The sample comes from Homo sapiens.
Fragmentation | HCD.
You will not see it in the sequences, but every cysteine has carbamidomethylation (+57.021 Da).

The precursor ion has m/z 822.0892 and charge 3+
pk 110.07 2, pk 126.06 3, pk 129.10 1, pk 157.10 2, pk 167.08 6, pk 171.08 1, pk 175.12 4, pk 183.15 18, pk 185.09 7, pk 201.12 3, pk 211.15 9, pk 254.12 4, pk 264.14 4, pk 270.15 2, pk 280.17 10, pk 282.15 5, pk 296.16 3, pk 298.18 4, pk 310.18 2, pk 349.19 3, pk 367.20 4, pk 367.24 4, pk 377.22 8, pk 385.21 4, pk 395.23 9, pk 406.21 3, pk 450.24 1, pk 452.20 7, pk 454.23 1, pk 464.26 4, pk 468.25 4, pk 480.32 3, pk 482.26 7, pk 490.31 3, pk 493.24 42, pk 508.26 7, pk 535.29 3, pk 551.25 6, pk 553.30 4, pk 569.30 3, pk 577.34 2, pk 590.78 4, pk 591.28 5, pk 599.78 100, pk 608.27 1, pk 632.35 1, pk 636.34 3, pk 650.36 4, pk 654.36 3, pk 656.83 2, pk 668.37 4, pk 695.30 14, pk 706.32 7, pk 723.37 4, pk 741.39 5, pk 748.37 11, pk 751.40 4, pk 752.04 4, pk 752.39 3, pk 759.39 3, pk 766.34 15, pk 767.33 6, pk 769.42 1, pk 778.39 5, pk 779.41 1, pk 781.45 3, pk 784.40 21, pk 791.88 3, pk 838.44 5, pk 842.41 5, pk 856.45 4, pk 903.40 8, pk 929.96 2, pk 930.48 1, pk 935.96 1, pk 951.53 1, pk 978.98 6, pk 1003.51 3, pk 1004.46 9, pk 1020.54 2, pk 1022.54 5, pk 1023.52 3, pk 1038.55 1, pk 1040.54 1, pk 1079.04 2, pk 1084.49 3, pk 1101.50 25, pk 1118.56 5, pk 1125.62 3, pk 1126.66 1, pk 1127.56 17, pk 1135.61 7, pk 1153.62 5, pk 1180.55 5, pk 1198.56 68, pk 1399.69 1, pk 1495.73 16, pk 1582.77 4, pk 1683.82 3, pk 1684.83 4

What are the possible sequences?
LPPSLSSVTSPSLPPTHASDSGSSR
Assignment confidence: secure

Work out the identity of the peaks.
- 110.07: immonium H
- 157.10: internal-PS-CO
- 167.08: internal-PS-H2O
- 175.12: y1
- 183.15: a2
- 185.09: internal-PS
- 201.12: internal-SL
- 211.15: b2
- 264.14: internal-PPS-H2O
- 280.17: internal-PSL-H2O
- 282.15: internal-PPS
- 296.16: internal-PPT
- 298.18: internal-PSL
- 349.19: y3
- 367.24: a4
- 377.22: b4-H2O
- 385.21: internal-PSLS
- 395.23: b4
- 406.21: y4
- 452.20: y9++
- 482.26: internal-PPSLS
- 490.31: b5-H2O
- 493.24: y5
- 551.25: y11++
- 569.30: internal-PPSLSS
- 577.34: b6-H2O
- 590.78: y12-H2O++
- 599.78: y12++
- 608.27: y6
- 695.30: y7
- 748.37: y15++
- 752.04: y23+++
- 766.34: y8
- 781.45: b8
- 784.40: y24+++
- 791.88: y16++
- 842.41: y17++
- 903.40: y9
- 951.53: b10-H2O
- 978.98: y20++
- 1004.46: y10
- 1079.04: y22++
- 1084.49: y11-NH3
- 1101.50: y11
- 1118.56: y23-H2O++
- 1127.56: y23++
- 1135.61: b12-H2O
- 1153.62: b12
- 1180.55: y12-H2O
- 1198.56: y12
- 1495.73: y15
- 1582.77: y16
- 1683.82: y17
- 1684.83: y17 isotope